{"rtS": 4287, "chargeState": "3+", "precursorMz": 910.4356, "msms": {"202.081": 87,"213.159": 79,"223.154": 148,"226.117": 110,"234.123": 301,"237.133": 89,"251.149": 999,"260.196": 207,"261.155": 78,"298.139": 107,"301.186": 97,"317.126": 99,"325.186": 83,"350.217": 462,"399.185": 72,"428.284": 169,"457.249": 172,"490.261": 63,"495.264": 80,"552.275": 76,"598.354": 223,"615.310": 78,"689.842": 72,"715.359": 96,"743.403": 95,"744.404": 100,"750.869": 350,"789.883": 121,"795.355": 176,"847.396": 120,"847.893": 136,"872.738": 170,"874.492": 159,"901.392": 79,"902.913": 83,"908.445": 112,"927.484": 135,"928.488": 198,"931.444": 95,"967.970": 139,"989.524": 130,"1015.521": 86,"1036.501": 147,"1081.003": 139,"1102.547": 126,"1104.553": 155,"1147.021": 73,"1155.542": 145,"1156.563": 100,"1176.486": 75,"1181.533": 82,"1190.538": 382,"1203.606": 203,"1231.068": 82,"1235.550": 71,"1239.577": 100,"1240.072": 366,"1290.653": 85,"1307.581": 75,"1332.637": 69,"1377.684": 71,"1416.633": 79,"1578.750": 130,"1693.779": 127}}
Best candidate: IHVSDQDLQN(+0.98)SNSSVDDSRLEELK [near certain]
Modifications: deamidation on N10 | Precursor mass error: +2.3 ppm | Bond coverage: 16 of 23 | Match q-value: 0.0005 | Taxon: Sparus aurata | Measured neutral mass: 2728.285 Da | Stretches of unproven order: Q6-D7, S11-N12, S18-E22, L23-K24
Ion assignments:
y2 260.196
y7 874.492
y8 989.524
y8 2+ 495.264
y9 1104.553
y10 1203.606
y11 1290.653
y12 1377.684
y14 1578.750
y14 2+ 789.883
y15 1693.779
y15 2+ 847.396
y17 2+ 967.970
y20 2+ 1147.021
y21 2+ 1190.538
y22 2+ 1240.072
y23 3+ 872.738
b2 251.149
b3 350.217
b5 552.275
b7 795.355
b8 908.445
b9 1036.501
b22 2+ 1235.550
y16-NH3 2+ 902.913
y19-NH3 2+ 1081.003
y21-H2O 2+ 1181.533
y22-H2O 2+ 1231.068
a2 223.154
internal SN 202.081
internal HV 237.133
y15 2+ isotope 847.893

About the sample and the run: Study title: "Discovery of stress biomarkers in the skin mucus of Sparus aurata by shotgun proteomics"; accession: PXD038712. The sample material stems from Sparus aurata. Sample conditions: material: skin mucus; treatment: hypoxia. Digested with trypsin. The peptides were measured on Q Exactive.